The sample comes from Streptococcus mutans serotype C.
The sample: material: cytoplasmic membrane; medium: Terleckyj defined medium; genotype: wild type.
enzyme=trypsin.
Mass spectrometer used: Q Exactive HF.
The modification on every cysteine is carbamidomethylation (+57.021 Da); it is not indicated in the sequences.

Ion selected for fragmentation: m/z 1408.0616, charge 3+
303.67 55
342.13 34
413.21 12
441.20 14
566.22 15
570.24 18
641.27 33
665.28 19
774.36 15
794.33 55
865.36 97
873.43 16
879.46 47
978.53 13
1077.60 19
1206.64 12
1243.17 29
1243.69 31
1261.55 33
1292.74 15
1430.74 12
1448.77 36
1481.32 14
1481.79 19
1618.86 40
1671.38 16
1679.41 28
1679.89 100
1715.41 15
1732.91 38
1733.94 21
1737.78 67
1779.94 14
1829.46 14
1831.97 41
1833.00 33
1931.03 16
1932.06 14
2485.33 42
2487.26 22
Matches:
1. SHPDEVEAPEGITFEVPTATAIVVNGINKEVVGQTAAYIR (prob. 0.90)
Chemical formula: C187H297N49O62; Theoretical neutral mass: 4221.1594 Da; Bonds covered: 16 of 39; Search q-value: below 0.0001; Protein match: Large ribosomal subunit protein uL6 (rplF, Q8DS28); Position in protein: 110-149; Species: Streptococcus mutans; Stretches of unproven order: S1-E5, P9-I12, T13-E15, P17-I22, G26-I27, N28-K29, G33-R40
Interpreted peaks:
303.67 55 ?
342.13 34 ?
413.21 12 ?
441.20 14 int. PDEV
566.22 15 b5
570.24 18 int. PDEVE
641.27 33 int. PDEVEA
665.28 19 b6
774.36 15 ?
794.33 55 b7
865.36 97 b8
873.43 16 ?
879.46 47 y8
978.53 13 y9
1077.60 19 y10
1206.64 12 y11
1243.17 29 y24^2+
1243.69 31 ?
1261.55 33 b12
1292.74 15 y25^2+
1430.74 12 y13-H2O
1448.77 36 y13
1481.32 14 y28^2+
1481.79 19 ?
1618.86 40 y15
1671.38 16 ?
1679.41 28 y32^2+
1679.89 100 ?
1715.41 15 ?
1732.91 38 y16
1733.94 21 ?
1737.78 67 b16
1779.94 14 ?
1829.46 14 ?
1831.97 41 y17
1833.00 33 ?
1931.03 16 y18
1932.06 14 ?
2485.33 42 y24
2487.26 22 ?